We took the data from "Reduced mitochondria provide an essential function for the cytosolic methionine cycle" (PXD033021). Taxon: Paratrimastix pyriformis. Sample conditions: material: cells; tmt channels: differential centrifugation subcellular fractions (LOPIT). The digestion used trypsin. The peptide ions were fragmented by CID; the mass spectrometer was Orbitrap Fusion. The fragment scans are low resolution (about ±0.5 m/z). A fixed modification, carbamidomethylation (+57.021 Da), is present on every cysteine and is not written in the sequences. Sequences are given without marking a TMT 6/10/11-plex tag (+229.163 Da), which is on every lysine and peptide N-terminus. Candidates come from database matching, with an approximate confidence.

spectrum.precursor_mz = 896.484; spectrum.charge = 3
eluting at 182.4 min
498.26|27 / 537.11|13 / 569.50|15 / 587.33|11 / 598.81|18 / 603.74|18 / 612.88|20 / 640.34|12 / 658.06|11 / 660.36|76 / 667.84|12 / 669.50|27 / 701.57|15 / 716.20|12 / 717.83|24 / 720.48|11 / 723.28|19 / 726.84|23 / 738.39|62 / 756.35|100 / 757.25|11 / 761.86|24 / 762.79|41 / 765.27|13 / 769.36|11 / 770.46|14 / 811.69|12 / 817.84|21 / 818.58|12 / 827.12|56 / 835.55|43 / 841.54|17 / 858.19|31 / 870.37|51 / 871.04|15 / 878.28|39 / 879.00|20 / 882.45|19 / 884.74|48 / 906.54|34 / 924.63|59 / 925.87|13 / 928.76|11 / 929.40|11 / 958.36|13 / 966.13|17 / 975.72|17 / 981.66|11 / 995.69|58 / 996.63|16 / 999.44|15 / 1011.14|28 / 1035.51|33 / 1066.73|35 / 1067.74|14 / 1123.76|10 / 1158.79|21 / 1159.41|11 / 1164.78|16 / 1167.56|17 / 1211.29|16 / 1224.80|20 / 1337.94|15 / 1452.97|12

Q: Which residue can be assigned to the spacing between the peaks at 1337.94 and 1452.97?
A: The separation is 115.03, consistent with aspartate (D) at residue mass 115.03.

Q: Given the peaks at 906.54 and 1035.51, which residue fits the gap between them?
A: The observed gap, 128.97, agrees with the residue mass of glutamate (E), 129.04.

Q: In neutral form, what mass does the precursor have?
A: Taking the proton mass 1.00728 off the m/z and then multiplying by 3 gives 2686.430 Da.

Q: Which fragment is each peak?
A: y7+ (738.39), y9+ +PA (906.54), y10+ +E (1035.51), b3+ +LLL (569.50), b6+ +NQI (924.63), b7+ +A (995.69), b8+ +A (1066.73), b9+ +G (1123.76), b10+ +T (1224.80), b11+ +L (1337.94), b12+ +D (1452.97), b13++ +A (762.79), b14++ +E (827.12), b17++ +EPA (975.72), b22++ (1211.29), b21-H2O++ (1158.79), b7+ isotope (996.63)

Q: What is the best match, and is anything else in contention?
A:
* LLLNQIAAGTLDAEEPAPSSLSTF [0.99]

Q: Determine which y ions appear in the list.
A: y7, y9 and y10.

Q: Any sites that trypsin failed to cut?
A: No missed cleavages.

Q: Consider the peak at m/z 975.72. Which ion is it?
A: The identity of the m/z 975.72 peak is b17++: the first 17 residues (LLLNQIAAGTLDAEEPA), charge 2+.